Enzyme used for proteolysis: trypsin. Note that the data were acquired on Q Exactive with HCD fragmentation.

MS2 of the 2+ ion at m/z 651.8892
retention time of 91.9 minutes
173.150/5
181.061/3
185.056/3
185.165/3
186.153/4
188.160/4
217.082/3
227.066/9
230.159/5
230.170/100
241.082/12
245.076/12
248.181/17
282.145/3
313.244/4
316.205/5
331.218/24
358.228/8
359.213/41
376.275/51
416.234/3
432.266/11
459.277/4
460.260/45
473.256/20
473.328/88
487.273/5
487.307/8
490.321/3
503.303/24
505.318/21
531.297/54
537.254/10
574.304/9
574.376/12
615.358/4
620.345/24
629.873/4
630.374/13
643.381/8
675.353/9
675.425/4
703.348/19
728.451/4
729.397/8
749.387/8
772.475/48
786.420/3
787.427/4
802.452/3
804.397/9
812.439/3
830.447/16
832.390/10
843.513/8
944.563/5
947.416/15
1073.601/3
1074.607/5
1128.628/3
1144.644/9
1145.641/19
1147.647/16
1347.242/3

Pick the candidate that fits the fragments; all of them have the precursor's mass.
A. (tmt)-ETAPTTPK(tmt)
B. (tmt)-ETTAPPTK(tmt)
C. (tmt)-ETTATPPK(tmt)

Option A: (tmt)-ETAPTTPK(tmt). Matched ions (b and y): 12 for A, 7 for B and 7 for C.

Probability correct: 99%
Peak labels: {"y1": 376.275, "y2": 473.328, "y3": 574.376, "y4": 675.425, "y5": 772.475, "y6": 843.513, "y7": 944.563, "b1": 359.213, "b2": 460.260, "b3": 531.297, "b5": 729.397, "b6": 830.447, "b6-H2O": 812.439, "a1": 331.218, "a2": 432.266, "a3": 503.303, "a6": 802.452, "intact tag": 230.170}